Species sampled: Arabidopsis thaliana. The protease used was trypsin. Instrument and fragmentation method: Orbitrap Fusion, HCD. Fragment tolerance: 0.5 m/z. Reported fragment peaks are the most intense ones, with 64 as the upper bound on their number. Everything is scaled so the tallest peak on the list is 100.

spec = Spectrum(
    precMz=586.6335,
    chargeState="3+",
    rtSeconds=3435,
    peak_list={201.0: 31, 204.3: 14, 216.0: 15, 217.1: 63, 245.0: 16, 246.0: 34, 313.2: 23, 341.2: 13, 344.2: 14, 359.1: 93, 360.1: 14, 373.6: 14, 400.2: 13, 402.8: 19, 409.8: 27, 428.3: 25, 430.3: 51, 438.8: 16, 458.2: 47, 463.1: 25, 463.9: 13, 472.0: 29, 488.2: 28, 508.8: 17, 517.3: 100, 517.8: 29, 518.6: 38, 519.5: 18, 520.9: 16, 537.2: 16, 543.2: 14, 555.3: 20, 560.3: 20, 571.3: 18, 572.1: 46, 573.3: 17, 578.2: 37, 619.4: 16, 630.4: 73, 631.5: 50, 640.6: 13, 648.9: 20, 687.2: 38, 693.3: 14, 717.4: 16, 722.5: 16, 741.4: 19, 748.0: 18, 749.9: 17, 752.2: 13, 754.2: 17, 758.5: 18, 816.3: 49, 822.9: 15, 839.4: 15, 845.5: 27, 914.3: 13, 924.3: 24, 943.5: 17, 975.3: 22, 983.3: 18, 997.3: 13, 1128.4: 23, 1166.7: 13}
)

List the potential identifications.
#1 LMNVNEDPSQLSAIAR | firm

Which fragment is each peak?
a2 = 217.1, b2 = 245.0, y2 = 246.0, y3-H2O or b3-H2O = 341.2, y3 or b3 = 359.1, y4 = 430.3, b4 = 458.2, y9++ = 472.0, y5 = 517.3, b5 = 572.1, b5 iso1 = 573.3, y6 = 630.4, y7-NH3 = 741.4, y7 = 758.5, b7 = 816.3, y15++ = 822.9, y8 = 845.5, b10 = 1128.4

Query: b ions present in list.
b2, b4, b5, b7 and b10.

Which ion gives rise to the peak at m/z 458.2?
The peak at m/z 458.2 is assigned to b4, which represents the first 4 residues (LMNV), charge 1+.

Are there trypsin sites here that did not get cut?
Zero missed sites.